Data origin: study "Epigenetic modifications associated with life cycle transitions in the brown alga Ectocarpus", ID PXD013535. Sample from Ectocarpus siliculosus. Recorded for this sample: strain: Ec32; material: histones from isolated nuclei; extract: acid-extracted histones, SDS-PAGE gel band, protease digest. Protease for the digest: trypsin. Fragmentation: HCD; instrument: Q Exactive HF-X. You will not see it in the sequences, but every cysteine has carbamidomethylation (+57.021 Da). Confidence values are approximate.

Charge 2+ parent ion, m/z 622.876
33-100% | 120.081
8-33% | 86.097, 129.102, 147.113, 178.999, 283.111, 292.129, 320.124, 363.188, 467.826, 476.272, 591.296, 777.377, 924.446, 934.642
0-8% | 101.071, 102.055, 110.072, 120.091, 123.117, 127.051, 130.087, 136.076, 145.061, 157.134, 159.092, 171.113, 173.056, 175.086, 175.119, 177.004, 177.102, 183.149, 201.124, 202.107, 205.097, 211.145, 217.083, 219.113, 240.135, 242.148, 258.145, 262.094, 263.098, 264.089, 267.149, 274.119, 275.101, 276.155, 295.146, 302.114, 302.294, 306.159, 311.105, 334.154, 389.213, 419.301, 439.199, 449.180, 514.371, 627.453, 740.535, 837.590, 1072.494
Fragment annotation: [(175.119, "y1 +R"), (514.371, "y4 +LLL"), (627.453, "y5 +I"), (740.535, "y6 +L"), (837.590, "y7 +P"), (419.301, "y7(2+)"), (934.642, "y8 +P"), (467.826, "y8(2+)"), (311.105, "b2 +M[Oxidation]Y"), (283.111, "a2"), (86.097, "immonium L/I"), (136.076, "immonium Y")]
Rank 1: M[Oxidation]YPPLILLLR
Posterior probability: 0.99
Alternatives: none
Chemical formula: C60H101N13O13S; Explained intensity: 22%; Protein: Obtusifoliol 14alpha-Demethylase (CYP51C1, D8LQM6); Residues: 356-365; Species: Ectocarpus siliculosus; Precursor neutral mass: 1243.737 Da; Order taken from the database: M1-Y2